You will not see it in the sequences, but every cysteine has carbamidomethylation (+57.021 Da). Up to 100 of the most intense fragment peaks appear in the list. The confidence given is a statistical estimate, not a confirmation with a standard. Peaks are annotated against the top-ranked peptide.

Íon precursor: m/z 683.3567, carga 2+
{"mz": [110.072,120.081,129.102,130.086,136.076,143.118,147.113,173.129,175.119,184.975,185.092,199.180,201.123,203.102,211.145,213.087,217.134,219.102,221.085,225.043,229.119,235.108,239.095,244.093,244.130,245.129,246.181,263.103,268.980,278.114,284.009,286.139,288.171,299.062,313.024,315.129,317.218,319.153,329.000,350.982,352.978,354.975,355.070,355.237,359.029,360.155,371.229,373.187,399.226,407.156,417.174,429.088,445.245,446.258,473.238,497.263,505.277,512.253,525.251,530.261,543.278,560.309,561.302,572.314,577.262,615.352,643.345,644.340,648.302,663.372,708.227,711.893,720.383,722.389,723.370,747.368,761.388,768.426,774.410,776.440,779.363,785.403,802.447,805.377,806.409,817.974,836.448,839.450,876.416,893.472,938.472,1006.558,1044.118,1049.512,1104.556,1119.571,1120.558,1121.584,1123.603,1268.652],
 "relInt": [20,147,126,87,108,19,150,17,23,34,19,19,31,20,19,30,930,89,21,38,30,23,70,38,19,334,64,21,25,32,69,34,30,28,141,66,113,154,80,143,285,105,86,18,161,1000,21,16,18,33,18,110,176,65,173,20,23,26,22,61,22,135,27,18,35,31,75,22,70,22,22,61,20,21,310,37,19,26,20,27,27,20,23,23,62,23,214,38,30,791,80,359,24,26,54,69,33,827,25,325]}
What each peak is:
* 147.113 = y1 +K
* 246.181 = y2 +V
* 317.218 = y3 +A
* 446.258 = y4 +E
* 560.309 = y5 +N
* 723.370 = y6 +Y
* 836.448 = y7 +L
* 893.472 = y8 +G
* 1006.558 = y9 +L
* 1121.584 = y10 +D
* 1268.652 = y11 +F
* 245.129 = b2 +PF
* 360.155 = b3 +D
* 473.238 = b4 +L
* 530.261 = b5 +G
* 643.345 = b6 +L
* 806.409 = b7 +Y
* 129.102 = y1-H2O
* 130.086 = y1-NH3
* 543.278 = y5-NH3
* 1104.556 = y10-NH3
* 512.253 = b5-H2O
* 217.134 = a2
* 445.245 = a4
* 615.352 = a6
* 201.123 = internal DL-CO
* 229.119 = internal DL
* 235.108 = internal FD-CO
* 244.093 = internal NE
* 263.103 = internal FD
* 278.114 = internal YN
* 286.139 = internal DLG
* 315.129 = internal NEA
* 399.226 = internal DLGL
* 407.156 = internal YNE
* 120.081 = immonium F
* 136.076 = immonium Y
Peptide: PFDLGLYNEAVK - very strong
Modified residues: none
Monoisotopic mass: 1364.6976 Da
Matched intensity: 71%
Backbone bonds with an ion: 11 of 11
Protein: Replication protein A 14 kDa subunit (RPA3, P35244)
Position in protein: 93-104
Protein's organism: Homo sapiens
Measured neutral mass: 1364.699 Da
Order not fixed by the main ion series: none

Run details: Sampled organism(s): Homo sapiens. Note that fragmentation was by HCD.